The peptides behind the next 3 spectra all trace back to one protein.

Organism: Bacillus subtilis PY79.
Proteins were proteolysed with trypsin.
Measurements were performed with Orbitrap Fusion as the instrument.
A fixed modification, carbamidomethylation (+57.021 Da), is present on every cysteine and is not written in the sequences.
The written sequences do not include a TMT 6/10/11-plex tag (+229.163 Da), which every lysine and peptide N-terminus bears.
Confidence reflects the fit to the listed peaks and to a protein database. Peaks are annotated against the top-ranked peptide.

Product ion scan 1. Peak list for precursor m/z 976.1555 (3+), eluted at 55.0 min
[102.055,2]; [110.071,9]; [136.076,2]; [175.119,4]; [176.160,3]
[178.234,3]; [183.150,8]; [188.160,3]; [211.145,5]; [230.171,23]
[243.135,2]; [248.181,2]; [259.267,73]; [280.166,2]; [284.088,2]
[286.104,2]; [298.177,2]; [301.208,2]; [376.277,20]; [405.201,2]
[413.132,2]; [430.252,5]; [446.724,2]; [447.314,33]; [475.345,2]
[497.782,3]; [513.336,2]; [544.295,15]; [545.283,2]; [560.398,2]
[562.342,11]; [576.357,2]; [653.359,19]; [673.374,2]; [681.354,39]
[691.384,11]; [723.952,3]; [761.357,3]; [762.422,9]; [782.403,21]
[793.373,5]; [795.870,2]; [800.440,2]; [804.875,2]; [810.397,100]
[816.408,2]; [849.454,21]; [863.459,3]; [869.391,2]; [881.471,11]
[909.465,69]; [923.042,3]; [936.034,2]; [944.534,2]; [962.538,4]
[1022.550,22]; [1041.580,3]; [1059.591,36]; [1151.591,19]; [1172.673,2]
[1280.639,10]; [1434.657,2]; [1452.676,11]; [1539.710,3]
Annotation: 376.277 y1 +K; 447.314 y2 +A; 562.342 y3 +D; 691.384 y4 +E; 762.422 y5 +A; 849.454 y6 +S; 962.538 y7 +L; 1059.591 y8 +P; 1172.673 y9 +L; 301.208 b1 +A; 430.252 b2 +E; 544.295 b3 +N; 681.354 b4 +H; 810.397 b5 +E; 909.465 b6 +V; 1022.550 b7 +I; 1151.591 b8 +E; 1280.639 b9 +E; 673.374 y4-H2O; 944.534 y7-H2O; 1041.580 y8-H2O; 793.373 b5-NH3; 446.724 b6-NH3 2+; 761.357 b12-NH3 2+; 804.875 b13-NH3 2+; 869.391 b14-NH3 2+; 653.359 a4; 782.403 a5; 881.471 a6; 183.150 int. LP-CO; 211.145 int. LP; 243.135 int. IE; 280.166 int. PLS-H2O; 298.177 int. PLS; 102.055 Imm-E; 110.071 Imm-H; 230.171 cleaved tag
Rank 1: AENHEVIEEGNSSELPLSAEDAK
Estimated probability: 0.99
Next best: n/a

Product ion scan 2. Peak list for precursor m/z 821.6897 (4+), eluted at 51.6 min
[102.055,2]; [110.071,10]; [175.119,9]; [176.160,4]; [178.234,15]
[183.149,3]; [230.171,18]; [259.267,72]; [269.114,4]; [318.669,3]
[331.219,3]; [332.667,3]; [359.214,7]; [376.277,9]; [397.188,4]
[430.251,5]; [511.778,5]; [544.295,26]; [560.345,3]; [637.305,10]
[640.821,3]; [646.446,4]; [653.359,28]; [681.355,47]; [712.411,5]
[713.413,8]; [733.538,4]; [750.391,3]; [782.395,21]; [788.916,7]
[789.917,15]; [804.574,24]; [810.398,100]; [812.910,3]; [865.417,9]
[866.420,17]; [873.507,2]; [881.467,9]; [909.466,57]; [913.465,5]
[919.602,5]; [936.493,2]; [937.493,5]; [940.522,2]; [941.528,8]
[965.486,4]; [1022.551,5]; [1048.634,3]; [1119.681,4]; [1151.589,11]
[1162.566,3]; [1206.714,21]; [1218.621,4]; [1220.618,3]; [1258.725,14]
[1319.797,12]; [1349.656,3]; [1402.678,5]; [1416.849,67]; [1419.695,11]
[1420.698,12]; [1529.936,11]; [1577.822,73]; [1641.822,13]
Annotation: 376.277 y1 +K; 733.538 y2 +K; 804.574 y3 +A; 919.602 y4 +D; 1048.634 y5 +E; 1119.681 y6 +A; 560.345 y6 2+; 1206.714 y7 +S; 1319.797 y8 +L; 1416.849 y9 +P; 1529.936 y10 +L; 873.507 y12 2+ +SE; 430.251 b2 +AE; 544.295 b3 +N; 681.355 b4 +H; 810.398 b5 +E; 909.466 b6 +V; 1022.551 b7 +I; 511.778 b7 2+; 1151.589 b8 +E; 640.821 b9 2+ +E; 332.667 b4-NH3 2+; 397.188 b5-NH3 2+; 653.359 a4; 881.467 a6; 102.055 Imm-E; 110.071 Imm-H; 230.171 cleaved tag
Rank 1: AENHEVIEEGNSSELPLSAEDAKK
Estimated probability: 0.99
Next best: n/a

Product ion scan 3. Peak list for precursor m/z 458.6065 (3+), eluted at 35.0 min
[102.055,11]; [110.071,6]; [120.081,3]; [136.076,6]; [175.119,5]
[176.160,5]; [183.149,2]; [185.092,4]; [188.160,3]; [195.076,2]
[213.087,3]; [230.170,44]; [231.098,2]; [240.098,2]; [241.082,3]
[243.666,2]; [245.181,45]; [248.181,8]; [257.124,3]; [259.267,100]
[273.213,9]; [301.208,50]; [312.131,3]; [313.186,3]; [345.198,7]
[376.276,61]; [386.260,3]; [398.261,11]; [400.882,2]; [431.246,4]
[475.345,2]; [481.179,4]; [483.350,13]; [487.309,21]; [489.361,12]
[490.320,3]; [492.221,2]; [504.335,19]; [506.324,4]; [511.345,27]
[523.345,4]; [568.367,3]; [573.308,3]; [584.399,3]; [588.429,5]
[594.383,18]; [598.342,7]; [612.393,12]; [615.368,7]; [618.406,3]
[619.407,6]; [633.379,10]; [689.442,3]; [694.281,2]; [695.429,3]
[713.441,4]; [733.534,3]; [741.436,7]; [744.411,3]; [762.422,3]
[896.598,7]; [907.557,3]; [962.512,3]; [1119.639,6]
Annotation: 376.276 y1 +K; 504.335 y2 +Q; 633.379 y3 +E; 762.422 y4 +E; 301.208 b1 +A; 398.261 b2 +P; 511.345 b3 +L; 612.393 b4 +T; 741.436 b5 +E; 487.309 y2-NH3; 615.368 y3-H2O; 744.411 y4-H2O; 594.383 b4-H2O; 273.213 a1; 483.350 a3; 584.399 a4; 713.441 a5; 213.087 int. TE-H2O; 231.098 int. TE; 102.055 Imm-E; 230.170 cleaved tag
Rank 1: APLTEEQK
Estimated probability: 0.99
Next best: n/a

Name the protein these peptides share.
Spore coat protein I (cotI, O34656).

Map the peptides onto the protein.
AENHEVIEEGNSSELPLSAEDAK (6-28), AENHEVIEEGNSSELPLSAEDAKK (6-29), APLTEEQK (300-307).

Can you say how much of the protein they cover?
The protein has 357 residues and they cover 32 of them (9%).